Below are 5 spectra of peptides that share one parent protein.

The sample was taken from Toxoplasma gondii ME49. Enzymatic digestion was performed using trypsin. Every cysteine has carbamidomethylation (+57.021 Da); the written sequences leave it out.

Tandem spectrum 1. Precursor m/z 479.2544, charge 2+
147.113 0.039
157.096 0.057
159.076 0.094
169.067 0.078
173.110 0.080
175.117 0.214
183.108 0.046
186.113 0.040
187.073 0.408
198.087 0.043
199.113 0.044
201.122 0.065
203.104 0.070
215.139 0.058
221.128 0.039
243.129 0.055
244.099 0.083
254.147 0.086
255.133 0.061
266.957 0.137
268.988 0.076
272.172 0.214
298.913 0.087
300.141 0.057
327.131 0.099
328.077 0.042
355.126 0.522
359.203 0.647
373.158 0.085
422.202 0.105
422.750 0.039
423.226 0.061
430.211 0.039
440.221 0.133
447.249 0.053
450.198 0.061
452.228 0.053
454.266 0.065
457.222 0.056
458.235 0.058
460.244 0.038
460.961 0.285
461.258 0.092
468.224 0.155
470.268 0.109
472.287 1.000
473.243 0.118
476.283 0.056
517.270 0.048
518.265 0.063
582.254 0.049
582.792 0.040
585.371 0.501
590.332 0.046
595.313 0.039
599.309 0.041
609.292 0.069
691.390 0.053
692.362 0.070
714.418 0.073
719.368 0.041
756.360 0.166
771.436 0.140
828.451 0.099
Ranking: {"EGGEILSPR": "firm, 99%"}
Assigned peaks: 472.287 -> y4, 359.203 -> y3, 355.126 -> b4-H2O, 585.371 -> y5, 187.073 -> b2, 175.117 -> y1, 272.172 -> y2, 771.436 -> y7, 828.451 -> y8, 159.076 -> a2, 714.418 -> y6, 201.122 -> int. LS, 599.309 -> b6

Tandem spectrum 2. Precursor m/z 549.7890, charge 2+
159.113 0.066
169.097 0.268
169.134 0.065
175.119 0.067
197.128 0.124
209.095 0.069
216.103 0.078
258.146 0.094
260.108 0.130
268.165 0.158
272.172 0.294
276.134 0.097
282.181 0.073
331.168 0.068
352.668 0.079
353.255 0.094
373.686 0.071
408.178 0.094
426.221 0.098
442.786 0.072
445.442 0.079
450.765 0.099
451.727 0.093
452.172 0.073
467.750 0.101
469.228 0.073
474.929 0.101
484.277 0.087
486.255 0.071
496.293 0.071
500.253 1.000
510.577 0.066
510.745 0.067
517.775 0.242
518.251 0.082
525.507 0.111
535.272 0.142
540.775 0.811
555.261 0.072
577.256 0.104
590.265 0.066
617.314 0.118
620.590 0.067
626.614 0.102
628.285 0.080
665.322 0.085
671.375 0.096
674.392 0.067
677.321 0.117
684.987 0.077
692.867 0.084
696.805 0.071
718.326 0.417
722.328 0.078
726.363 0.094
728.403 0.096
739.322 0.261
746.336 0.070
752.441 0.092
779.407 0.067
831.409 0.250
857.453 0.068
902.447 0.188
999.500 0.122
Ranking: {"VPAIYEHGGR": "firm, 99%"}
Assigned peaks: 500.253 -> y9²⁺, 718.326 -> y6, 169.097 -> int. PA, 831.409 -> y7, 902.447 -> y8, 268.165 -> b3, 197.128 -> b2, 999.500 -> y9, 426.221 -> y4, 451.727 -> y8²⁺, 282.181 -> int. PAI, 555.261 -> y5, 175.119 -> y1, 169.134 -> a2

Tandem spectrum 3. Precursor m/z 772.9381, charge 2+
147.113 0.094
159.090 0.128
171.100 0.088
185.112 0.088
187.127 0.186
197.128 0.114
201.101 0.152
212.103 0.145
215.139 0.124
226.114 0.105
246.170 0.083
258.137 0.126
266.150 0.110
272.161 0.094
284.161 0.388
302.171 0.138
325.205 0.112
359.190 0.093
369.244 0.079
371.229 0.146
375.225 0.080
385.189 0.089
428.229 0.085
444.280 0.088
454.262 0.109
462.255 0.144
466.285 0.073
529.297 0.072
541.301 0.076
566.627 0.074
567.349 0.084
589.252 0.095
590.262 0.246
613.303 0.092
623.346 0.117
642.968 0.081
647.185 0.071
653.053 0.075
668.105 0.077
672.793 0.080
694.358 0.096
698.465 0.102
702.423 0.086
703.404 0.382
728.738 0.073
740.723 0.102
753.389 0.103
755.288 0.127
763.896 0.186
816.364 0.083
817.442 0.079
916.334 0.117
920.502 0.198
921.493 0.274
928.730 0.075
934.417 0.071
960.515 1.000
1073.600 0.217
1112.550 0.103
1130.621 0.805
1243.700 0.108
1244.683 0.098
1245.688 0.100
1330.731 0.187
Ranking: {"LTSLGLWAIQSEVK": "firm, 99%"}
Assigned peaks: 960.515 -> y8, 1130.621 -> y10, 284.161 -> b3-H2O, 703.404 -> y6, 1073.600 -> y9, 1330.731 -> y12, 371.229 -> int. SLGL, 462.255 -> y4, 302.171 -> b3, 159.090 -> imm(W), 215.139 -> b2, 197.128 -> b2-H2O, 454.262 -> b5-H2O, 1243.700 -> y11, 147.113 -> y1, 359.190 -> int. TSLG, 428.229 -> int. GLWA, 567.349 -> b6-H2O, 375.225 -> y3

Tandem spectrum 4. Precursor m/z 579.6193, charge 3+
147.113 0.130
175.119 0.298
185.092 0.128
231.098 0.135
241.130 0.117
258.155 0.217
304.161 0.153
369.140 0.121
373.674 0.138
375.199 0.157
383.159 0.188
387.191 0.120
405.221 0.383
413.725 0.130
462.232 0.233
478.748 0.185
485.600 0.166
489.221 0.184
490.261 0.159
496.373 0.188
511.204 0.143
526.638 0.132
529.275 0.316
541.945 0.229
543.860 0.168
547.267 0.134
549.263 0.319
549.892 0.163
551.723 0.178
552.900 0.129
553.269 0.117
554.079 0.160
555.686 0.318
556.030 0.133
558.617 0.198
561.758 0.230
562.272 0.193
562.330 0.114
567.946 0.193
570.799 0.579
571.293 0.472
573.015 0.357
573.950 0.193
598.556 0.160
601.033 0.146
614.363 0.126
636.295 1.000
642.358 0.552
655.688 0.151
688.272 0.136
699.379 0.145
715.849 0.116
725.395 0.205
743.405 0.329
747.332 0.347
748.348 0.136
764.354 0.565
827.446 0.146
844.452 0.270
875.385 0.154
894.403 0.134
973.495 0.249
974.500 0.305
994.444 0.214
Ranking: {"TRPSSITTEQSSSAER": "firm, 99%"}
Assigned peaks: 636.295 -> y6, 764.354 -> y7, 642.358 -> b6, 747.332 -> y7-NH3, 743.405 -> b7, 549.263 -> y5, 529.275 -> b5, 974.500 -> b9+i, 175.119 -> y1, 844.452 -> b8, 973.495 -> b9, 462.232 -> y4, 258.155 -> b2, 994.444 -> y9, 725.395 -> b7-H2O, 375.199 -> y3, 875.385 -> y8-H2O, 304.161 -> y2, 373.674 -> y7-H2O²⁺, 231.098 -> int. TE, 413.725 -> b8-H2O²⁺, 185.092 -> int. PS, 614.363 -> a6, 241.130 -> b2-NH3

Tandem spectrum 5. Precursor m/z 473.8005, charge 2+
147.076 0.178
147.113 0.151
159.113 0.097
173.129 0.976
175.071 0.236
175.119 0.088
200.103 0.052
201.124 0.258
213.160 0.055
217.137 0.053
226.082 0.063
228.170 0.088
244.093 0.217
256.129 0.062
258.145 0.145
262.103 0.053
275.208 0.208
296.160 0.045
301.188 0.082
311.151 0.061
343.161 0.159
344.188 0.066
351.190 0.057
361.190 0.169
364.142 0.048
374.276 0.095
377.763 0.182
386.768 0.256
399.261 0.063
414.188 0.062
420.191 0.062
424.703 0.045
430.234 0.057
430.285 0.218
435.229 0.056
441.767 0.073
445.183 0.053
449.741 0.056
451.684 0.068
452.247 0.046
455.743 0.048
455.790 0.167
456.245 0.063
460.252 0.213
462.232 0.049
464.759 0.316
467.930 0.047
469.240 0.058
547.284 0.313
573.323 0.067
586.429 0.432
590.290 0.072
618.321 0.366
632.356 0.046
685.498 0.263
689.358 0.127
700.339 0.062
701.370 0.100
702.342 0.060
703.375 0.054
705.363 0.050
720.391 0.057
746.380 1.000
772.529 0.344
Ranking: {"SSSVIVVKK": "firm, 99%"}
Assigned peaks: 586.429 -> y5, 772.529 -> y7, 685.498 -> y6, 386.768 -> y7²⁺, 175.071 -> b2, 430.285 -> y8²⁺, 244.093 -> b3-H2O, 275.208 -> y2, 377.763 -> y7-H2O²⁺, 147.076 -> a2, 343.161 -> b4-H2O, 147.113 -> y1, 374.276 -> y3, 573.323 -> b6, 456.245 -> b5-H2O, 399.261 -> int. SVIV, 262.103 -> b3
Further peaks fit a co-eluting peptide: SLGAASPTSR, 2+, precursor 473.75. Ions: 175.119 -> y1, 201.124 -> b2, 258.145 -> b3, 460.252 -> y4, 547.284 -> y5, 618.321 -> y6, 689.358 -> y7, 746.380 -> y8

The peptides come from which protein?
Uncharacterized protein (TGME49_220520, S8F5N7).